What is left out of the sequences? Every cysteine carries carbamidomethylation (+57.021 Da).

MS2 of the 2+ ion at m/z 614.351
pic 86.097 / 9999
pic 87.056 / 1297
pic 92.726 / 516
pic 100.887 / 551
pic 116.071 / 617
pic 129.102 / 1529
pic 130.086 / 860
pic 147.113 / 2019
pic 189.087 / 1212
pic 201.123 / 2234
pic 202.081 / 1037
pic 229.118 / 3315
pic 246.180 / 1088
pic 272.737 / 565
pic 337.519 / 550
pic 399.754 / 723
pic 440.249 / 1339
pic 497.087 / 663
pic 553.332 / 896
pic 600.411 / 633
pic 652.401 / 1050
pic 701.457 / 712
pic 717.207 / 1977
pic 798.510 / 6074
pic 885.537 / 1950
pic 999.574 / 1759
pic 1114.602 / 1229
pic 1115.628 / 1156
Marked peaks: 147.113: y1+ +K; 246.180: y2+ +V; 600.411: y5+ +LQL; 701.457: y6+ +T; 798.510: y7+ +P; 399.754: y7++; 885.537: y8+ +S; 999.574: y9+ +N; 1114.602: y10+ +D; 229.118: b2+ +ID; 129.102: y1-H2O+; 130.086: y1-NH3+; 201.123: a2+; 202.081: internal-NS; 440.249: internal-PTLQ; 553.332: internal-PTLQL; 652.401: internal-PTLQLV; 86.097: immonium L/I; 87.056: immonium N
ID: IDNSPTLQLVK
Confidence: firm, 99%
Matched intensity: 84% | Bond coverage: 8 of 10 | Organism: Dictyostelium discoideum | Precursor neutral mass: 1226.687 Da | Order not shown by the fragments: L7-L9

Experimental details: Species: Dictyostelium discoideum. Recorded for this sample: material: culture supernatant (secretome); treatment: starvation; time: 6 h; medium: phosphate buffer-sorbitol with 100 µM CaCl2. Digest: trypsin. The mass spectrometer used for acquisition was Q Exactive.